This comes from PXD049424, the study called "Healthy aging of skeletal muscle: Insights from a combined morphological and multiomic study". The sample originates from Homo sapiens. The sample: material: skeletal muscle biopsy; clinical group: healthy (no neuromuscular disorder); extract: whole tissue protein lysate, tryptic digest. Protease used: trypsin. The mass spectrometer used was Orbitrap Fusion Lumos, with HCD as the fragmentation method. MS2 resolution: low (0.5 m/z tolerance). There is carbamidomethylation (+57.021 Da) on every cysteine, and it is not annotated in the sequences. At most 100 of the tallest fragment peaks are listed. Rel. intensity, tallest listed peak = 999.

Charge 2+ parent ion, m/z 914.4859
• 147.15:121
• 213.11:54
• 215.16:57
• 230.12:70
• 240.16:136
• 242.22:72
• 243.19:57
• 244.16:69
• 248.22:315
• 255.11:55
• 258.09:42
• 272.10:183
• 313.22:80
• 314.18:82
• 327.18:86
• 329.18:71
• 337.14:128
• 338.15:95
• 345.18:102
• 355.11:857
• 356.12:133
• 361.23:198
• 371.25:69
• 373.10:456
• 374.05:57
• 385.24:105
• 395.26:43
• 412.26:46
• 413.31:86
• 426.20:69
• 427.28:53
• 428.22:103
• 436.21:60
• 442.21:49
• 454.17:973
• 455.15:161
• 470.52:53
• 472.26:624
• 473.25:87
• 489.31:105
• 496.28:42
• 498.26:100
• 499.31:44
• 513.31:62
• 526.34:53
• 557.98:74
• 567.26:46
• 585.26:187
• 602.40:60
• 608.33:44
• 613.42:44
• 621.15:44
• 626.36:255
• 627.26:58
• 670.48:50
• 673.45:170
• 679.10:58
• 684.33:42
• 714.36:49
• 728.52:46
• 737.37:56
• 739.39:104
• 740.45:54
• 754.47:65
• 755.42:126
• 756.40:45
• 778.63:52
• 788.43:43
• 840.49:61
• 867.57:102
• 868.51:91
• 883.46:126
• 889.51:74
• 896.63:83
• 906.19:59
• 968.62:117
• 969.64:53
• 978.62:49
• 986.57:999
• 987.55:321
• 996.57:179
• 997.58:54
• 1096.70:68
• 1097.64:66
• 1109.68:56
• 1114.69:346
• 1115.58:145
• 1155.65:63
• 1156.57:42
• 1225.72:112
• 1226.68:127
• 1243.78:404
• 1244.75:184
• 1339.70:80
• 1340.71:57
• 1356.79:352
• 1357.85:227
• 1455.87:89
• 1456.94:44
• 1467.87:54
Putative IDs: {"(fo)-NETVIEKPTDALQITK": 0.90}
Molecular formula: C79H134N20O29 | Cleavages seen: 14 of 15 | Source protein: Titin (TTN, Q8WZ42) | Residues: 16362-16377 | Species: Homo sapiens
Explained peaks: y1+ at 147.15, y2-H2O+ at 230.12, a2+ at 244.16, y2+ at 248.22, b2-NH3+ at 255.11, b2+ at 272.10, a3+ at 345.18, b3-H2O+ at 355.11, y3+ at 361.23, b3+ at 373.10, b3+ isotope at 374.05, b4-H2O+ at 454.17, b4+ at 472.26, b4+ isotope at 473.25, y4+ at 489.31, y10++ at 557.98, b5-H2O+ at 567.26, b5+ at 585.26, y5+ at 602.40, y6+ at 673.45, y12++ at 679.10, b6+ at 714.36, y13++ at 728.52, y7+ at 788.43, y8+ at 889.51, y9-H2O+ at 968.62, y9+ at 986.57, y9+ isotope at 987.55, y10-H2O+ at 1096.70, y10+ at 1114.69, y10+ isotope at 1115.58, b10+ at 1155.65, b10+ isotope at 1156.57, y11-H2O+ at 1225.72, b11+ or y11-NH3+ at 1226.68, y11+ at 1243.78, y11+ isotope at 1244.75, b12+ at 1339.70, b12+ isotope at 1340.71, y12+ at 1356.79, y12+ isotope at 1357.85, y13+ at 1455.87, y13+ isotope at 1456.94, b13+ at 1467.87